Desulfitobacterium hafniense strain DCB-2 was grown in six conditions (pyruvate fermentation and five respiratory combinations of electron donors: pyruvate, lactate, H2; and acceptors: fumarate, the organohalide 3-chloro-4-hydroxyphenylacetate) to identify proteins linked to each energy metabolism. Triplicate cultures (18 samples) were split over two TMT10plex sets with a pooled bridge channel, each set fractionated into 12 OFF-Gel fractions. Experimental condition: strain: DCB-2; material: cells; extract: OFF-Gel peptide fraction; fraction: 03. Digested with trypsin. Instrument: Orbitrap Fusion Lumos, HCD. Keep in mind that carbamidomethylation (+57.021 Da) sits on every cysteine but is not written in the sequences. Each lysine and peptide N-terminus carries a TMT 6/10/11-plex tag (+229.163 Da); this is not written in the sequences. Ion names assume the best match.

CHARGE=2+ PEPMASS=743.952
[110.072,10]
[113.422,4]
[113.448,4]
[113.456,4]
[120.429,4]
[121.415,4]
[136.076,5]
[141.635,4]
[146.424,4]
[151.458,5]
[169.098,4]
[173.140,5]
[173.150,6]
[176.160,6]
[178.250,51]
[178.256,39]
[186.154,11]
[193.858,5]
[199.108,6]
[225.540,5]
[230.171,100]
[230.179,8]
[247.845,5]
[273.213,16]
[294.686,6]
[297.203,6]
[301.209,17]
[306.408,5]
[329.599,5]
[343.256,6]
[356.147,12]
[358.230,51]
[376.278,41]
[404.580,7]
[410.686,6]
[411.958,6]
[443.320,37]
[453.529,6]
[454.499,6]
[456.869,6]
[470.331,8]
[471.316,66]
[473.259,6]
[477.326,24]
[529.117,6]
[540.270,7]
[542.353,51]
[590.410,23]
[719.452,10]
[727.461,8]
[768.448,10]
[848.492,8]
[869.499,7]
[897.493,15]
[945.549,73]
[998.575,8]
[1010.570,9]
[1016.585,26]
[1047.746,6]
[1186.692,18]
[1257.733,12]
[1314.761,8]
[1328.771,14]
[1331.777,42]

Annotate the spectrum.
y1 +K at 376.278 | y2 +T at 477.326 | y3 +L at 590.410 | y4 +E at 719.452 | y5 +E at 848.492 | y6 +P at 945.549 | y7 +A at 1016.585 | y9 +GI at 1186.692 | b1 +A at 301.209 | b2 +G at 358.230 | b3 +I at 471.316 | b4 +A at 542.353 | b6 +PE at 768.448 | b7 +E at 897.493 | b8 +L at 1010.570 | y7-H2O at 998.575 | a1 at 273.213 | a3 at 443.320 | a7 at 869.499 | internal AP at 169.098 | internal PEE at 356.147 | intact tag at 230.171

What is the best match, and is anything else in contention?
AGIAPEELTK
How sure: high, 99%

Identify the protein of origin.
Succinate--CoA ligase (ADP-forming) (Dhaf_3089, B8G051), residues 159 to 168.